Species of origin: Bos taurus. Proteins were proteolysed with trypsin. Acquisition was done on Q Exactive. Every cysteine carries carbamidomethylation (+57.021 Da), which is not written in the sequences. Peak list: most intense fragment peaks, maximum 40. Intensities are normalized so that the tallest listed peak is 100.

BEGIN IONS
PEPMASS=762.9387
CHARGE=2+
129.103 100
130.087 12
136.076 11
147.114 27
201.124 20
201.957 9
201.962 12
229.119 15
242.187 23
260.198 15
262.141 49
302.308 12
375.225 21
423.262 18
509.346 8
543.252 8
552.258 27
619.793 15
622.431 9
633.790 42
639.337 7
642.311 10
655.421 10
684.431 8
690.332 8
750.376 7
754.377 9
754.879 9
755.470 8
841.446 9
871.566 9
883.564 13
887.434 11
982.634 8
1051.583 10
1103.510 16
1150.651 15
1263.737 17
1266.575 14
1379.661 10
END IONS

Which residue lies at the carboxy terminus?
Aspartate, i.e. D.

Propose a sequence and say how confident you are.
EVADQVKAPLVLKD
ID confidence: 99%

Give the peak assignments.
201.124 = a2+; 229.119 = b2+; 262.141 = y2+; 375.225 = y3+; 642.311 = b6+; 684.431 = y6+; 755.470 = y7+; 841.446 = b8+; 883.564 = y8+; 982.634 = y9+; 1051.583 = b10+; 1150.651 = b11+; 1263.737 = b12+

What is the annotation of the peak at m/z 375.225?
At m/z 375.225: y3+, corresponding to the last 3 residues (LKD), charge 1+.

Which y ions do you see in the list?
y2, y3, y6, y7, y8 and y9.